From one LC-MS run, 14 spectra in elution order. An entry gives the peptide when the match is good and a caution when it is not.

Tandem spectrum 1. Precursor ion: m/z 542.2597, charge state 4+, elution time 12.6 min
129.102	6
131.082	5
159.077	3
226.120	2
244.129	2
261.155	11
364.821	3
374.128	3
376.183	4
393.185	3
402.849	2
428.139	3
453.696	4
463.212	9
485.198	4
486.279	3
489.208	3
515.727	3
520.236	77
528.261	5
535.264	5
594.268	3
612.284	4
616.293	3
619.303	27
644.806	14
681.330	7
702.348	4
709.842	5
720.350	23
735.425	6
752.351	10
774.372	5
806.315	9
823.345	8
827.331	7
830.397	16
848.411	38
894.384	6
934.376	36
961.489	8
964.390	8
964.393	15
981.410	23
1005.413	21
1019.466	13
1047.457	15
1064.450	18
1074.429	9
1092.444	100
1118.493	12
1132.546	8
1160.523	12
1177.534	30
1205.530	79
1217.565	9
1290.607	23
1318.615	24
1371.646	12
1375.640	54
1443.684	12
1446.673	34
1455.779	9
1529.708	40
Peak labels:
261.155 → y2
131.082 → y2++
376.183 → y3
463.212 → y4
520.236 → y5
619.303 → y6
720.350 → y7
848.411 → y9
961.489 → y10
159.077 → b2
428.139 → b5
827.331 → b9
964.390 → b10
1092.444 → b11
364.821 → b11+++
1205.530 → b12
1318.615 → b13
1375.640 → b14
1446.673 → b15
774.372 → b16++
129.102 → y1-H2O
244.129 → y2-NH3
702.348 → y7-H2O
830.397 → y9-H2O
1074.429 → b11-H2O
594.268 → b12-H2O++
1529.708 → b16-H2O
1064.450 → a11
1177.534 → a12
Peptide matches:
- SAD[Dehydrated]GDEGGRHQLIGATVGSDNK [tentative]
- SADGD[Dehydrated]EGGRHQLIGATVGSDNK [tentative]
- SADGDE[Dehydrated]GGRHQLIGATVGSDNK [speculative]
Same sequence; the site is what is uncertain.

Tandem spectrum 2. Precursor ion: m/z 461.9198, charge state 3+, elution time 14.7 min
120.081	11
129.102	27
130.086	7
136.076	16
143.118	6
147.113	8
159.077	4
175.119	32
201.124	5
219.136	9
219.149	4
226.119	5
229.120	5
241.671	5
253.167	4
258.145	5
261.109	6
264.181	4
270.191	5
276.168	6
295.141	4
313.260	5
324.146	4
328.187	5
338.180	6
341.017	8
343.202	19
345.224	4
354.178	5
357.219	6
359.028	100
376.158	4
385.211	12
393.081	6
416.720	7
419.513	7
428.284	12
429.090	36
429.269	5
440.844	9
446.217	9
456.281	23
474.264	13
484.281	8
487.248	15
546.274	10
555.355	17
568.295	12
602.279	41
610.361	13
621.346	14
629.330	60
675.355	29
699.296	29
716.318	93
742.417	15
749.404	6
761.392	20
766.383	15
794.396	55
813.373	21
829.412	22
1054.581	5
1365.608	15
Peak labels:
147.113 → y1
487.248 → y5
602.279 → y6
716.318 → y7
829.412 → y8
343.202 → b3
456.281 → b4
555.355 → b5
129.102 → y1-H2O
130.086 → y1-NH3
699.296 → y7-NH3
428.284 → a4
328.187 → int(DIV)
Peptide matches:
- VKDIVLNDD[Dehydrated]GSVK [tentative]
- VKDIVLNDDGS[Dehydrated]VK [speculative]
- VKDIVLND[Dehydrated]DGSVK [speculative]
Same sequence; the site is what is uncertain.

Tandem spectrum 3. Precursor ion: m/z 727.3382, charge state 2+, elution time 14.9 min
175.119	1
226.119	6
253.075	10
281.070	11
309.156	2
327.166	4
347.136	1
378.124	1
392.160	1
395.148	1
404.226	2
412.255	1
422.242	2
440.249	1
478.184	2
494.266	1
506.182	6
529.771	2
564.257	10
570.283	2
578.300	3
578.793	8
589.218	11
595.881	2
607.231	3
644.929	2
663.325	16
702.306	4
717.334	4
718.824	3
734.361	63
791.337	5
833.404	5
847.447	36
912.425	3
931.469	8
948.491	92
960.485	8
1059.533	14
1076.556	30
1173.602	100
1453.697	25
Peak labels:
175.119 → y1
404.226 → y3
564.257 → y4
663.325 → y5
734.361 → y6
847.447 → y7
948.491 → y8
1076.556 → y9
1173.602 → y10
281.070 → b2
378.124 → b3
506.182 → b4
607.231 → b5
717.334 → y6-NH3
931.469 → y8-NH3
1059.533 → y9-NH3
529.771 → y9-H2O++
578.300 → y10-H2O++
578.793 → y10-NH3++
589.218 → b5-H2O
702.306 → b6-H2O
253.075 → a2
718.824 → precursor-NH3++
226.119 → int(PQ)
309.156 → int(PQT-H2O)
327.166 → int(PQT)
440.249 → int(PQTI)
Peptide matches:
- C[Pyro-carbamidomethyl]HPQTIAVC[Carbamidomethyl]QTR [fair]

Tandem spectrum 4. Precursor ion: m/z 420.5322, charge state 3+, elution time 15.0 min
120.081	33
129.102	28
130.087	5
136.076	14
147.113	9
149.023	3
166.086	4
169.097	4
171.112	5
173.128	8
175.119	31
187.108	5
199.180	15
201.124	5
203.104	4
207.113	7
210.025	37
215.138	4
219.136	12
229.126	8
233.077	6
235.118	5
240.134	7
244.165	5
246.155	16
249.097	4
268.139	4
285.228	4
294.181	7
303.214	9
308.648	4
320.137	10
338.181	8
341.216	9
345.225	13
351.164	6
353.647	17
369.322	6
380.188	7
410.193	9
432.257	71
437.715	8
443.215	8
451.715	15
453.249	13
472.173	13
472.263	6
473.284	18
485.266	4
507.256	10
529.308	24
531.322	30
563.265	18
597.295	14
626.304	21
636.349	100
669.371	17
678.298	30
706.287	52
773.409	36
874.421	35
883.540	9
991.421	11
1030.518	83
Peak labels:
166.086 → y1
294.181 → y2
472.173 → b4
706.287 → b6
353.647 → b6++
410.193 → b7++
120.081 → imm F
Peptide matches:
- [Formyl]-DGDRPHLM[Oxidation]KF [speculative]

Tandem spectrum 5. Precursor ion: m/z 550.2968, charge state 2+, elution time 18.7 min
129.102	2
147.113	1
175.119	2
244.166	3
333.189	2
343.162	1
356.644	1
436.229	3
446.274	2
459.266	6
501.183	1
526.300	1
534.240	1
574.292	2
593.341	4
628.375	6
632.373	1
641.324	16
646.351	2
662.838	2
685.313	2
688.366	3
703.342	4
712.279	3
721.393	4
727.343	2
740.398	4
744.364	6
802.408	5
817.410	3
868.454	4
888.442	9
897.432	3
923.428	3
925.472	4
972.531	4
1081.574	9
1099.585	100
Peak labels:
175.119 → y1
459.266 → y4
574.292 → y5
703.342 → y6
802.408 → y7
526.300 → b4
641.324 → b5
740.398 → b6
868.454 → b7
925.472 → b8
685.313 → y6-H2O
343.162 → y6-H2O++
1099.585 → precursor
Peptide matches:
- [Formyl]-LRVEDVQGR [fair]

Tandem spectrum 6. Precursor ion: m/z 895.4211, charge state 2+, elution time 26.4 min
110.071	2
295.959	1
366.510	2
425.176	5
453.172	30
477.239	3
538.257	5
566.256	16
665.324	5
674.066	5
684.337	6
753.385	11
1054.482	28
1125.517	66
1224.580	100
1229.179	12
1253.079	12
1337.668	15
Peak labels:
477.239 → y5
753.385 → y7
1054.482 → y10
1125.517 → y11
1224.580 → y12
1337.668 → y13
453.172 → b4
566.256 → b5
665.324 → b6
425.176 → a4
110.071 → imm H
Peptide matches:
- [Formyl]-TGEHIVAGEDIYGGTSR [speculative]

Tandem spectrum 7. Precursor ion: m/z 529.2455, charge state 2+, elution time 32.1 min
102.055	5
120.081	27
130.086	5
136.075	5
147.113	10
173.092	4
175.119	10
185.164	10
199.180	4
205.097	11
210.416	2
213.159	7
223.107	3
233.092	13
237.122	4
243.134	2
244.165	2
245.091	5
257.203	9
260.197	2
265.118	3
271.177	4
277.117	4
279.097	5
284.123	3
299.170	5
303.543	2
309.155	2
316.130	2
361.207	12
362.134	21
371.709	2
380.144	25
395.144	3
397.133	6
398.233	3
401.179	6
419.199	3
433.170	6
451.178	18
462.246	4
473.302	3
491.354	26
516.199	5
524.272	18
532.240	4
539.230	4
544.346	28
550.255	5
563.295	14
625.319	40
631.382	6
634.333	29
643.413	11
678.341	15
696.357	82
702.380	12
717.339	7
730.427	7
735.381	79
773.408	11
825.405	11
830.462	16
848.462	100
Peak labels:
147.113 → y1
361.207 → y3
524.272 → y4
625.319 → y5
696.357 → y6
825.405 → y7
233.092 → b2
362.134 → b3
433.170 → b4
130.086 → y1-NH3
678.341 → y6-H2O
205.097 → a2
380.144 → int(TYD)
451.178 → int(ATYD)
102.055 → imm E
120.081 → imm F
136.075 → imm Y
Peptide matches:
- [Formyl]-GFEATYDVK [good]
Modifications: formylation on the N-terminus; Calculated monoisotopic mass: 1056.4764 Da; Matched intensity: 40%

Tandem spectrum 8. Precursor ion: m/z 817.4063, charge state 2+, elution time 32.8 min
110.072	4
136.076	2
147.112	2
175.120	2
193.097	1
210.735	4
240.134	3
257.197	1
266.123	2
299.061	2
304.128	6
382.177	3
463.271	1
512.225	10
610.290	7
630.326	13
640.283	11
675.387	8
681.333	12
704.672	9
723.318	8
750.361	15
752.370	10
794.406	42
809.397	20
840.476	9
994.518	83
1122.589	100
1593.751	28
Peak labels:
175.120 → y1
610.290 → y6
681.333 → y7
794.406 → y8
994.518 → y10
1122.589 → y11
630.326 → y12++
304.128 → b2
512.225 → b4
640.283 → b5
723.318 → b6-H2O
266.123 → int(HQ)
110.072 → imm H
136.076 → imm Y
Peptide matches:
- [Formyl]-FQAHQTVLATGGYGR [good]
Modifications: formylation on the N-terminus; Calculated monoisotopic mass: 1632.8009 Da; Matched intensity: 72%

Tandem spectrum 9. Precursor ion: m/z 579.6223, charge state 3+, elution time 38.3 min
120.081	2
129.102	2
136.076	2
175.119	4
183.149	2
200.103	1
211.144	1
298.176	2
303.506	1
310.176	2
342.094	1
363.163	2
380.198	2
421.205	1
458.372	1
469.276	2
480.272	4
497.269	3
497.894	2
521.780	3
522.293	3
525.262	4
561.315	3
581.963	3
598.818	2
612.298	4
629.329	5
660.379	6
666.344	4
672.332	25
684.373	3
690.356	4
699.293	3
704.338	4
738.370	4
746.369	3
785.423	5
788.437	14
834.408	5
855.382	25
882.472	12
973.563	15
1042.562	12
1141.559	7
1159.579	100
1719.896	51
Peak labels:
310.176 → y2
525.262 → y4
672.332 → y5
785.423 → y6
882.472 → y7
497.269 → b5
612.298 → b6
855.382 → b8
421.205 → y3-NH3
380.198 → b4-H2O
129.102 → a1
469.276 → a5
363.163 → int(FSQ)
120.081 → imm F
136.076 → imm Y
Peptide matches:
- [Formyl]-KPGSVDQDPIFSQYK [fair]

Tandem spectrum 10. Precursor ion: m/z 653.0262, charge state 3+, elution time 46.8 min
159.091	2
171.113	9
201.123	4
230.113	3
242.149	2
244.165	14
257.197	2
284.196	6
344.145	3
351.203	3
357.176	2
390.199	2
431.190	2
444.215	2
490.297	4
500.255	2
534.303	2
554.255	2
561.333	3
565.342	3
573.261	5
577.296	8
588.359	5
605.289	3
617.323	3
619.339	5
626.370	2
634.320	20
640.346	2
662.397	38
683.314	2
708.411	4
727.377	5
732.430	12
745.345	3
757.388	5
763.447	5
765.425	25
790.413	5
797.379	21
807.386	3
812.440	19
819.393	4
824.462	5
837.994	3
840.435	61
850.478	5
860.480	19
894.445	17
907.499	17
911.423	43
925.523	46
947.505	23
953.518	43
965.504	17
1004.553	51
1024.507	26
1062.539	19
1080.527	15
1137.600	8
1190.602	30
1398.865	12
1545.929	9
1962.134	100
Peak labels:
565.342 → y5
662.397 → y6
763.447 → y7
850.478 → y8
907.499 → y9
1004.553 → y10
444.215 → b4
840.435 → b7
953.518 → b8
812.440 → a7
925.523 → a8
159.091 → imm W
Peptide matches:
- [Acetyl]-ASSRPLWLPGSTPPAHLK [speculative]

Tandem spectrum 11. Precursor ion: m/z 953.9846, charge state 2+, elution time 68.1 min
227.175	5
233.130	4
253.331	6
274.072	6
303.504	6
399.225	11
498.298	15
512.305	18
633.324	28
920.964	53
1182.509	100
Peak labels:
633.324 → y7
1182.509 → y11
227.175 → b2
512.305 → b5
399.225 → int(LADV)
Peptide matches:
- LLADVVIPC[Carbamidomethyl]EYGLDSGGK at M+1 [tentative]

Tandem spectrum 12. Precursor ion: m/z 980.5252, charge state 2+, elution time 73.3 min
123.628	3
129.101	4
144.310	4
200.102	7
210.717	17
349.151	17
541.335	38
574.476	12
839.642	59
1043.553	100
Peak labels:
541.335 → y5
1043.553 → y10
349.151 → b3
129.101 → y1-H2O
200.102 → int(AQ)
Peptide matches:
- YNAQLVNIGSMNLPSPIK at M+1 [tentative]

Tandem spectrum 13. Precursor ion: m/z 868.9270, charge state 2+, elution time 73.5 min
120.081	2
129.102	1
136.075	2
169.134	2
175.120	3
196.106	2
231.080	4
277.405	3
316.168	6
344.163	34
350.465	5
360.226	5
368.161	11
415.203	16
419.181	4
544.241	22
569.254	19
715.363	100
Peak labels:
360.226 → y3
715.363 → y6
231.080 → b2
344.163 → b3
415.203 → b4
544.241 → b5
129.102 → y1-H2O
316.168 → a3
569.254 → int(PEENV)
136.075 → imm Y
Peptide matches:
- [Formyl]-AMLAEYTTIPEENVK [tentative]

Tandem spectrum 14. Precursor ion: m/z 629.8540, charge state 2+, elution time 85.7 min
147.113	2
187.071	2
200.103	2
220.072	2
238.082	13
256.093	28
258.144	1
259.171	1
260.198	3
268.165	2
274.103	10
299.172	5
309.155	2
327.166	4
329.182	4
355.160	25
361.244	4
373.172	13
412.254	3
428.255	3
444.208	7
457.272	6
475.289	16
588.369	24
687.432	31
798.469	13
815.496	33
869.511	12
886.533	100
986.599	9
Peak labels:
147.113 → y1
260.198 → y2
361.244 → y3
475.289 → y4
588.369 → y5
687.432 → y6
815.496 → y7
886.533 → y8
187.071 → b2
274.103 → b3
373.172 → b4
444.208 → b5
457.272 → y4-H2O
798.469 → y7-NH3
869.511 → y8-NH3
256.093 → b3-H2O
355.160 → b4-H2O
200.103 → int(AQ)
258.144 → int(SVA)
299.172 → int(VAQ)
329.182 → int(LNT)
412.254 → int(AQVL)
Peptide matches:
- [Formyl]-ASSVAQVLNTLK [good]
Modifications: formylation on the N-terminus; Calculated monoisotopic mass: 1257.6929 Da; Matched intensity: 90%

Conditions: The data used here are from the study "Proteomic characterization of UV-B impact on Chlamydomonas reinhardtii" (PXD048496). This sample is of Chlamydomonas reinhardtii origin. Recorded for this sample: material: cells, membrane-enriched pellet; treatment: UV-B; time: 16 h; medium: High Salt Medium. Digestion protease: trypsin. Recorded on Q Exactive HF.